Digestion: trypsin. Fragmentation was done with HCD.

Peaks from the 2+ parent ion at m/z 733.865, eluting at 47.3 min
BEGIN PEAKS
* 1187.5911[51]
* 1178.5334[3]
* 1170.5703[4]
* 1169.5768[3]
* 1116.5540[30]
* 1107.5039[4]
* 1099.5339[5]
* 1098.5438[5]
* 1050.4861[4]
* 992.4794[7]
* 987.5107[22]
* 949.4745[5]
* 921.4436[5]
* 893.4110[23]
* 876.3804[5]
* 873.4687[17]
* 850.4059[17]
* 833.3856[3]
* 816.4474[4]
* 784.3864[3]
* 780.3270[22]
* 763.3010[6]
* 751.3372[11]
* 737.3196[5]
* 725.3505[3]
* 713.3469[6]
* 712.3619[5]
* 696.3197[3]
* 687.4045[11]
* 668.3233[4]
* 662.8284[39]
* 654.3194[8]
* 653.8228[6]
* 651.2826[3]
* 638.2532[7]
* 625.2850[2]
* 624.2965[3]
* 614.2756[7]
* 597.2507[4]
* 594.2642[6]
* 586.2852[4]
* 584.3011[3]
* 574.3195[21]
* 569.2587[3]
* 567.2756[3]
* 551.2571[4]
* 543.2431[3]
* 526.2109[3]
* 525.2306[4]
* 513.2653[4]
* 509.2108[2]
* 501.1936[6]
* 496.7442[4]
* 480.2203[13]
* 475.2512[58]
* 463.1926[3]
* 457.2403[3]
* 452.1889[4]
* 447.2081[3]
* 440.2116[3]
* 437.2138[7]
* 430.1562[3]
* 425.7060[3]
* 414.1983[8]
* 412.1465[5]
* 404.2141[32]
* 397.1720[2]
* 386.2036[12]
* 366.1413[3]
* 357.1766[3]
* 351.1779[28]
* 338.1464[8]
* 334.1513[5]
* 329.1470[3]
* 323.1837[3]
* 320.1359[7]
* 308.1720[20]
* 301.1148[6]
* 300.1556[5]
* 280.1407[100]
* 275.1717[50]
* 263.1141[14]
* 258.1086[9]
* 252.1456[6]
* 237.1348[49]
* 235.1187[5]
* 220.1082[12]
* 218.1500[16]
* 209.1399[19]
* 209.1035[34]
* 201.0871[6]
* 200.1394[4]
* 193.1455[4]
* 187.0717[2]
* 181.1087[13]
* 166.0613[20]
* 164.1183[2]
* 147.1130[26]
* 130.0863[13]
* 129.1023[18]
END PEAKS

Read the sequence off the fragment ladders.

Precursor neutral mass is 1465.715 Da (m/z 733.865, charge state 2+).

Take water plus a proton (19.018) as the start and read the y series from the C-terminus:
y1 147.1130: +128.0952 = K
y2 218.1500: +71.0370 = A
y3 275.1717: +57.0217 = G
y4 404.2141: +129.0424 = E
y5 475.2512: +71.0371 = A
y6 574.3195: +99.0683 = V
y7 687.4045: +113.0850 = L/I
y8 816.4474: +129.0429 = E
y9 873.4687: +57.0213 = G
y10 987.5107: +114.0420 = N
y11 1116.5540: +129.0433 = E
y12 1187.5911: +71.0371 = A
Taking the last y ion from MH+ leaves 279.13 = a gap of unknown composition

b ions in order from the N-terminus, measured from a proton (1.007):
b ion 280.1407: +279.1334 = a gap of unknown composition
b ion 351.1779: +71.0372 = A
b ion 480.2203: +129.0424 = E
b ion 594.2642: +114.0439 = N
b ion 651.2826: +57.0184 = G
b ion 780.3270: +129.0444 = E
b ion 893.4110: +113.0840 = L/I
b ion 992.4794: +99.0684 = V

Partial sequence: [279.1334]AENGELVAEGAK. Each L may be isoleucine.

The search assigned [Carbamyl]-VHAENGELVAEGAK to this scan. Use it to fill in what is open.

279.1334 = [Carbamyl]-VH (calculated 279.133)
Whole peptide: calculated 1465.716 Da, measured 1465.715.

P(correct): 0.99
Annotated peaks:
mz,ion
147.1130,y1
218.1500,y2
275.1717,y3
404.2141,y4
475.2512,y5
574.3195,y6
687.4045,y7
816.4474,y8
873.4687,y9
987.5107,y10
1116.5540,y11
1187.5911,y12
662.8284,y13++
280.1407,b2
351.1779,b3
480.2203,b4
594.2642,b5
651.2826,b6
780.3270,b7
893.4110,b8
447.2081,b8++
992.4794,b9
496.7442,b9++
129.1023,y1-H2O
130.0863,y1-NH3
200.1394,y2-H2O
386.2036,y4-H2O
457.2403,y5-H2O
1098.5438,y11-H2O
1099.5339,y11-NH3
1169.5768,y12-H2O
1170.5703,y12-NH3
653.8228,y13-H2O++
654.3194,y13-NH3++
763.3010,b7-NH3
876.3804,b8-NH3
252.1456,a2
323.1837,a3
725.3505,parent-NH3++
181.1087,internal HA-CO
187.0717,internal GE
201.0871,internal AE
209.1035,internal HA
258.1086,internal AEG
300.1556,internal GEL
301.1148,internal ENG
320.1359,internal HAE-H2O
329.1470,internal AEGA
338.1464,internal HAE
357.1766,internal VAEG
414.1983,internal NGEL
430.1562,internal ENGE
452.1889,internal HAEN